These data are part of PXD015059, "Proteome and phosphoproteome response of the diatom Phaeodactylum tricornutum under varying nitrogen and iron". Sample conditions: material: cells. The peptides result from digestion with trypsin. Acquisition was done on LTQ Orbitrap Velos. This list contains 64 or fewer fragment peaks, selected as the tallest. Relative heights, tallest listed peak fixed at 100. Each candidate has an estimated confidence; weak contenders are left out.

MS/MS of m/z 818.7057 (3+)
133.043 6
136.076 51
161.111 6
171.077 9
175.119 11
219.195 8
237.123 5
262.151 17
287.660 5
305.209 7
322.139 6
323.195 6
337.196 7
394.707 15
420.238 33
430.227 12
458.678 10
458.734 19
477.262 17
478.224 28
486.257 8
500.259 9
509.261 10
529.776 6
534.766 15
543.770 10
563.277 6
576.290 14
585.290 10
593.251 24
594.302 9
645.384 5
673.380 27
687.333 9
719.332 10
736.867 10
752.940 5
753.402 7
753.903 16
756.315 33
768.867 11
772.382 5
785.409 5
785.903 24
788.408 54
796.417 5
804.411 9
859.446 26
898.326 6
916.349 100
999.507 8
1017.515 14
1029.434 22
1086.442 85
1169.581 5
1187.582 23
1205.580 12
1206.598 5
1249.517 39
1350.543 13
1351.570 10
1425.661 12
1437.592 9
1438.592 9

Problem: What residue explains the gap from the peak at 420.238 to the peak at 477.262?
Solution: The peaks are 57.024 apart, matching glycine (G) with residue mass 57.021.

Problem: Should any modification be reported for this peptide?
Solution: Yes (an iTRAQ 8-plex tag on the N-terminus, carbamidomethylation on C14 and deamidation on N16).

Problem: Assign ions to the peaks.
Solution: 175.12 = y1 +R; 262.15 = y2 +S; 478.22 = y4 +SE; 593.25 = y5 +N[Deamidated]; 756.32 = y6 +Y; 916.35 = y7 +C[Carbamidomethyl]; 458.68 = y7^2+; 1029.43 = y8 +I; 1086.44 = y9 +G; 1249.52 = y10 +Y; 1350.54 = y11 +T; 1437.59 = y12 +S; 420.24 = b1 +[iTRAQ8plex]-D; 477.26 = b2 +G; 673.38 = b4 +PV; 788.41 = b5 +D; 859.45 = b6 +A; 1017.52 = b8 +GT; 1205.58 = b10 +ST; 1425.66 = b12 +YG; 898.33 = y7-18; 999.51 = b8-18; 1187.58 = b10-18; 645.38 = a4; 322.14 = TYG internal; 133.04 = C(cam) immonium; 136.08 = Y immonium; 1438.59 = y12 M+1

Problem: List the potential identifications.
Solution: [iTRAQ8plex]-DGPVDAGTSTYGIC[Carbamidomethyl]YN[Deamidated]SESR
Probability correct: 99%
Could also be: -

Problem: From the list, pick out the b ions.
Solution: b1, b2, b4, b5, b6, b8, b10 and b12.

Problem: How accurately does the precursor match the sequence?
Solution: The error is -0.3 ppm, given a calculated m/z of 818.7059.

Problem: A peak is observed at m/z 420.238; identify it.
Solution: The peak at m/z 420.238 comes from b1, that is, the first residue (D), charge 1+.

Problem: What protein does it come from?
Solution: Iron starvation induced protein (ISIP2B, B7G9B1), residues 157 to 176.